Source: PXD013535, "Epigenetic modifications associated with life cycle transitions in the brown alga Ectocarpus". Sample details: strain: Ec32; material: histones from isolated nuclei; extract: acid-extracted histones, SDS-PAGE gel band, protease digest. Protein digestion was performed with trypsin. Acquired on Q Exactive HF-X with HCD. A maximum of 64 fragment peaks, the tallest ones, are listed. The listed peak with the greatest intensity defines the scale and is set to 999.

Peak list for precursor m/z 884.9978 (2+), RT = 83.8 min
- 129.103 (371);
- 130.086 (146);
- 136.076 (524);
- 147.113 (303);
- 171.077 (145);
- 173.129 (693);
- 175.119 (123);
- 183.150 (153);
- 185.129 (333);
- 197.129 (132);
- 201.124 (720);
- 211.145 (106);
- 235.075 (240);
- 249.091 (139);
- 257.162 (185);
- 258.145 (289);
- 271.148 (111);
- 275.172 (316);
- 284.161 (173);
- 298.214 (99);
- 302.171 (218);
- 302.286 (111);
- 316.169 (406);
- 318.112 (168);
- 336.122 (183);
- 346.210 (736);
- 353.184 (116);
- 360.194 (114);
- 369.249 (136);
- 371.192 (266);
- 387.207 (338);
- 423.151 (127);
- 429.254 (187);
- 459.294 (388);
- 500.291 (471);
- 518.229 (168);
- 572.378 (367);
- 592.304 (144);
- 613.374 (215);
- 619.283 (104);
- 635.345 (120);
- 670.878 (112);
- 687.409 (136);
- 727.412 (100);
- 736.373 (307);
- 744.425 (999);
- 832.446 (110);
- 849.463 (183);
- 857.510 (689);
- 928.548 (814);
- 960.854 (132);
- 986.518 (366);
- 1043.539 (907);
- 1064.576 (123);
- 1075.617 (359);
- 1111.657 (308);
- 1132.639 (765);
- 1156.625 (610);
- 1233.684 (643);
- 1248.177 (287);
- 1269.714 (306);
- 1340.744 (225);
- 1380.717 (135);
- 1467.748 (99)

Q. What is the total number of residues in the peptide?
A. Length: 16 residues.

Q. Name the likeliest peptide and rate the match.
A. IAMLAILGHITAQNFR (99%)

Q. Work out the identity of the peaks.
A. 1043.539 = y9, 1156.625 = y10, 500.291 = b5, 316.169 = b3, 986.518 = y8, 387.207 = int(AMLA), 185.129 = b2, 736.373 = y6, 1269.714 = y11, 1340.744 = y12, 613.374 = b6, 429.254 = b4, 849.463 = y7, 175.119 = y1, 670.878 = y12²⁺, 727.412 = y13²⁺, 298.214 = int(LAI)
Looks chimeric with: SLTSM[Oxidation]TGFALGDLLAQK, charge 2, m/z 884.96; its peaks: 147.113 = y1, 201.124 = b2, 275.172 = y2, 302.171 = b3, 346.210 = y3, 459.294 = y4, 572.378 = y5, 687.409 = y6, 744.425 = y7, 857.510 = y8, 928.548 = y9, 1075.617 = y10, 1132.639 = y11, 1233.684 = y12, 1380.717 = y13, 1467.748 = y14